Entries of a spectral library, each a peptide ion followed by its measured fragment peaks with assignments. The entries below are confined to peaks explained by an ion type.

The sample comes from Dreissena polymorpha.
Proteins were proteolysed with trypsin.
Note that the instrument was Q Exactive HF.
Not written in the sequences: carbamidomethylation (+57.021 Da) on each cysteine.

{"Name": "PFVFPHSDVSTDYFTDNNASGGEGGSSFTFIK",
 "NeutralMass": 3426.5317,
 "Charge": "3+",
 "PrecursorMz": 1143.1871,
 "peaks": [[235.1190, 16, "internal-PH"], [245.1285, 77, "b2"], [249.1230, 13, "internal-FT"], [260.1967, 18, "y2"], [300.1293, 6, "internal-NNA"], [331.1239, 7, "internal-TDN"], [344.1184, 6, "internal-DNN"], [344.1967, 56, "b3"], [407.2654, 25, "y3"], [437.1781, 11, "internal-PHSD"], [445.1676, 6, "internal-TDNN"], [463.2691, 14, "a4"], [491.2659, 17, "b4"], [508.3162, 33, "y4"], [536.2480, 16, "internal-PHSDV"], [655.3881, 12, "y5"], [665.3110, 40, "b12^2"], [725.3815, 16, "b6"], [742.4238, 16, "y6"], [812.4075, 6, "b7"], [829.4504, 13, "y7"], [886.4705, 19, "y8"], [927.4397, 20, "b8"], [943.4905, 65, "y9"], [985.4318, 5, "b17^2"], [1026.5035, 31, "b9"], [1054.5117, 5, "y10-H2O"], [1072.5306, 17, "y10"], [1095.5149, 6, "b10-H2O"], [1111.5347, 5, "y11-H2O"], [1113.5339, 12, "b10"], [1121.4958, 5, "b20^2"], [1129.5552, 36, "y11"], [1149.4855, 16, "y22-NH3^2"], [1168.5645, 6, "y12-H2O"], [1186.5742, 82, "y12"], [1196.5665, 6, "b11-H2O"], [1214.5945, 8, "b11"], [1255.6002, 14, "y13-H2O"], [1273.6071, 100, "y13"], [1311.5990, 8, "b12-H2O"], [1326.6274, 7, "y14-H2O"], [1329.6130, 57, "b12"], [1344.6442, 39, "y14"], [1441.6685, 5, "y15-NH3"], [1458.6896, 16, "y15"], [1464.6829, 7, "a13"], [1492.6798, 38, "b13"], [1493.6746, 39, "b13 M+1"], [1555.6901, 6, "y16-NH3"], [1572.7325, 10, "y16"], [1573.7478, 11, "y16 M+1"], [1639.7472, 23, "b14"], [1640.7480, 26, "b14 M+1"], [1670.7361, 5, "y17-NH3"], [1671.7422, 6, "y17-NH3 M+1"], [1687.7629, 10, "y17"], [1740.7772, 5, "b15"], [1741.7892, 7, "b15 M+1"], [1788.8242, 12, "y18"], [1855.8132, 9, "b16"]]}
How sure: 99%

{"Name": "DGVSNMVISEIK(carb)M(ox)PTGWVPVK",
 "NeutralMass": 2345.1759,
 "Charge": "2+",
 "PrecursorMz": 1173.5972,
 "peaks": [[169.1339, 19, "internal-VP-CO"], [197.1286, 20, "internal-VP"], [201.1235, 6, "internal-IS"], [202.0825, 7, "internal-SN"], [244.1284, 5, "a3"], [246.0912, 6, "internal-NM"], [246.1812, 12, "y2"], [256.1294, 5, "internal-PTG"], [272.1251, 8, "b3"], [333.1217, 20, "internal-SNM"], [341.1454, 5, "b4-H2O"], [343.2339, 100, "y3"], [345.1600, 6, "internal-NMV"], [432.1902, 12, "internal-VSNM"], [442.2088, 5, "internal-PTGW"], [442.3015, 22, "y4"], [456.1750, 13, "b5-NH3"], [473.1920, 5, "b5"], [541.2803, 22, "internal-PTGWV"], [586.2309, 12, "b6-H2O"], [587.2141, 26, "b6-NH3"], [604.2400, 40, "b6"], [685.4146, 10, "y6"], [686.2818, 18, "b7-NH3"], [703.3127, 20, "b7"], [722.3828, 6, "y12^2"], [799.3671, 7, "b8-NH3"], [816.3907, 21, "b8"], [883.5032, 69, "y8"], [966.5386, 19, "y9-CH4SO"], [993.4919, 5, "b18-H2O^2"], [1030.5421, 24, "y9"], [1032.4741, 6, "b10"], [1137.6416, 5, "y10-CH4SO"], [1145.5576, 7, "b11"], [1184.6115, 13, "y10-NH3"], [1201.6395, 12, "y10"], [1466.8069, 13, "y13-CH4SO"], [1513.7800, 13, "y13-NH3"], [1530.7980, 18, "y13"], [1626.8588, 15, "y14-NH3"], [1643.8739, 12, "y14"], [1742.9537, 6, "y15"]]}
How sure: 90%

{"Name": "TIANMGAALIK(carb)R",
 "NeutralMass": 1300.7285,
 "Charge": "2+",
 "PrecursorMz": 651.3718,
 "peaks": [[104.0532, 1, "imm(M)"], [158.0924, 2, "y1-NH3"], [175.1191, 11, "y1"], [186.0871, 14, "internal-AN"], [187.1439, 100, "a2"], [215.1387, 37, "b2"], [218.0952, 2, "internal-NM-CO"], [246.0904, 3, "internal-NM"], [268.1648, 2, "b3-H2O"], [286.1748, 8, "b3"], [299.1700, 2, "internal-IAN"], [317.1266, 1, "internal-ANM"], [329.1912, 1, "y2-NH3"], [346.2191, 5, "y2"], [383.1958, 3, "b4-NH3"], [400.2172, 5, "b4"], [442.2764, 1, "y3-NH3"], [459.3043, 7, "y3"], [531.2589, 3, "b5"], [572.3873, 8, "y4"], [626.3985, 3, "y5-NH3"], [643.4230, 12, "y5"], [697.4358, 3, "y6-NH3"], [714.4619, 9, "y6"], [754.4557, 10, "y7-NH3"], [771.4823, 34, "y7"], [885.4944, 4, "y8-NH3"], [902.5239, 9, "y8"], [956.5283, 1, "b10"], [999.5396, 4, "y9-NH3"], [1016.5647, 8, "y9"], [1070.5750, 11, "y10-NH3"], [1087.6012, 21, "y10"]]}
How sure: 90%

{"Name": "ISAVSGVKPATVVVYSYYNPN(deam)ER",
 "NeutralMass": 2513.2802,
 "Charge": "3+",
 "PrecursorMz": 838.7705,
 "peaks": [[173.1285, 3, "a2"], [175.1188, 20, "y1"], [183.1127, 7, "b2-H2O"], [199.1442, 2, "internal-VV"], [201.1240, 7, "b2"], [226.1188, 3, "internal-VSG-H2O"], [244.1303, 2, "internal-VSG"], [254.1500, 9, "b3-H2O"], [258.1440, 3, "internal-SAV"], [272.1594, 4, "b3"], [304.1613, 100, "y2"], [343.2336, 7, "a4"], [371.2284, 2, "b4"], [402.1591, 3, "y3-NH3"], [419.1877, 8, "y3"], [468.2836, 2, "internal-PATVV"], [497.2969, 10, "b11-H2O^2"], [499.2153, 8, "y4-NH3"], [516.2396, 22, "y4"], [546.8244, 3, "b12-H2O^2"], [555.8310, 3, "b12^2"], [605.3644, 4, "b13^2"], [614.3517, 7, "b7"], [630.2866, 7, "y5"], [793.3499, 22, "y6"], [956.4148, 20, "y7"], [993.5715, 3, "b11-H2O"], [1011.5779, 9, "b11"], [1043.4449, 31, "y8"], [1110.6492, 26, "b12"], [1206.5125, 29, "y9"], [1209.7203, 14, "b13"], [1305.5657, 9, "y10"], [1308.7806, 6, "b14"]]}
How sure: 98%